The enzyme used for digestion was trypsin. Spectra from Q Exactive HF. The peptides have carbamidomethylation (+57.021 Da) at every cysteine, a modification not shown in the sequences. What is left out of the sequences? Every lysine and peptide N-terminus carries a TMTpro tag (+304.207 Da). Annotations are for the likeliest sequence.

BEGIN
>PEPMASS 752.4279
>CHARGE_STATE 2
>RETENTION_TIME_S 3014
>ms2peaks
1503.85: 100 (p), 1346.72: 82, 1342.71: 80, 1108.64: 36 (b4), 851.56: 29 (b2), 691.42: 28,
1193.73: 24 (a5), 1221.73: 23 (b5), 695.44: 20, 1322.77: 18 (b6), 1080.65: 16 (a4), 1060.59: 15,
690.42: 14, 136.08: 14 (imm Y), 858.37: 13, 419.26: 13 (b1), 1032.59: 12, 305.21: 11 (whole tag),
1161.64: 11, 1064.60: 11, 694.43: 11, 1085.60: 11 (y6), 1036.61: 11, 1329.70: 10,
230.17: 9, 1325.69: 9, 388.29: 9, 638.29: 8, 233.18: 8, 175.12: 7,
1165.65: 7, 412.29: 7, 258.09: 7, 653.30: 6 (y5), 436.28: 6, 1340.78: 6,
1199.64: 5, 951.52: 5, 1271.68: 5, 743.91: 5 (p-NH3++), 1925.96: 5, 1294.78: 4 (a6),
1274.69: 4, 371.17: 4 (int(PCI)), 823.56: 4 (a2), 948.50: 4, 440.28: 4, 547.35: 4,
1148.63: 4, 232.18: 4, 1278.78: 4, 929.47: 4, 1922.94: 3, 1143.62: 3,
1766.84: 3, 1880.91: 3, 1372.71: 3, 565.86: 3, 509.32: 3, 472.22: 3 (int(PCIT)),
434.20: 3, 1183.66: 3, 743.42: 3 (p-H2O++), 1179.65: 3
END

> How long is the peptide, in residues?
Peptide length = 7 residues.

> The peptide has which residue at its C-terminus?
Y (tyrosine).

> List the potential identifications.
NKPCITY
Match probability: 0.95
Competing matches: none close

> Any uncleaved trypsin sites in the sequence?
No.